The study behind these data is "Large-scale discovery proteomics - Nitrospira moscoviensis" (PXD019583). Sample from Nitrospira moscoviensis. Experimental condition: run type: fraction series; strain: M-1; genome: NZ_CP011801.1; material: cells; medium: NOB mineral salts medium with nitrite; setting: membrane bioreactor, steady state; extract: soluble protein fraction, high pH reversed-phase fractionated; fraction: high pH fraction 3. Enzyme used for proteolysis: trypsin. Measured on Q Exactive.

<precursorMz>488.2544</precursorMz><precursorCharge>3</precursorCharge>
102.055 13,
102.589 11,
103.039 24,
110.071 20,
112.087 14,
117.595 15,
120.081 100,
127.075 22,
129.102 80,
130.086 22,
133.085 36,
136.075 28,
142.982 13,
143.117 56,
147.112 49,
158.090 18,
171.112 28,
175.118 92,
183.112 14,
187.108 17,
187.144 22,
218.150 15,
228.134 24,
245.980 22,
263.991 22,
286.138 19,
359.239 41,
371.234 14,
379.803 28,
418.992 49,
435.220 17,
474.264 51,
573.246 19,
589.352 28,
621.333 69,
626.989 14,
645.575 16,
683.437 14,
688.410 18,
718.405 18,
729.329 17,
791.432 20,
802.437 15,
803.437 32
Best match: KEEGEVGLFDALR
Match probability: 99%
Molecular formula: C64H103N17O22
Theoretical neutral mass: 1461.7464 Da
Share of listed intensity explained: 37%
Bond coverage: 7 of 12
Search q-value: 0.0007
Organism: Nitrospira moscoviensis
Residues the ladder does not order: K1-E5, A11-L12
Fragment ions: y1 +R = 175.118, y3 +AL = 359.239, y4 +D = 474.264, y5 +F = 621.333, y7 +GL = 791.432, b5 = 573.246, b7 +VG = 729.329, y1-NH3 = 158.090, internal GEV = 286.138, immonium E = 102.055, immonium R-NH3 = 112.087, immonium F = 120.081